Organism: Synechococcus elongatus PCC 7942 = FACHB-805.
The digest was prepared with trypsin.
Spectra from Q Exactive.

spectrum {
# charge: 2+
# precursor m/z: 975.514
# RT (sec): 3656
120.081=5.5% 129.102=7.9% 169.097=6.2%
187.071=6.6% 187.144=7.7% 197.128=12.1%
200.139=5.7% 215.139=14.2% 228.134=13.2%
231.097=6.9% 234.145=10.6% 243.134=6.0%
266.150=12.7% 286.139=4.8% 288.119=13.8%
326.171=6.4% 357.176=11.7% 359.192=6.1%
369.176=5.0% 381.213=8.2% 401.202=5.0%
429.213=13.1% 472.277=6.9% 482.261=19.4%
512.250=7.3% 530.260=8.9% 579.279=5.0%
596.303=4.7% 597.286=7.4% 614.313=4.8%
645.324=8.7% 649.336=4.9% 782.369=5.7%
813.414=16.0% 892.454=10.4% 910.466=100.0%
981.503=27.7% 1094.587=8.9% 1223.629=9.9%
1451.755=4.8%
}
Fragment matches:
mz,ion
234.145,y_2 +SK
381.213,y_3 +F
482.261,y_4 +T
645.324,y_5 +Y
813.414,y_7 +PA
910.466,y_8 +P
981.503,y_9 +A
1094.587,y_10 +I
1223.629,y_11 +E
215.139,b_2 +LT
401.202,b_4 +EG
614.313,b_6 +VN
129.102,y_1-18
892.454,y_8-18
197.128,b_2-18
326.171,b_3-18
596.303,b_6-18
597.286,b_6-17
187.144,a_2
169.097,AP internal
187.071,EG internal
200.139,NL-28 internal
228.134,NL internal
231.097,TE internal
243.134,LE internal
266.150,APP internal
286.139,EGV internal
288.119,TEG internal
357.176,NLE internal
429.213,PPAY internal
530.260,PPAYT internal
120.081,Imm-F
Shortlist:
1. LTEGVNLEIAPPAYTFSK (prob. 99%)
Formula: C90H140N20O28 | Share of listed intensity explained: 90% | Bonds covered: 12 of 17 | Taxon: Synechococcus elongatus | Precursor neutral mass: 1949.013 Da | Peptide ends: one end was not made by the enzyme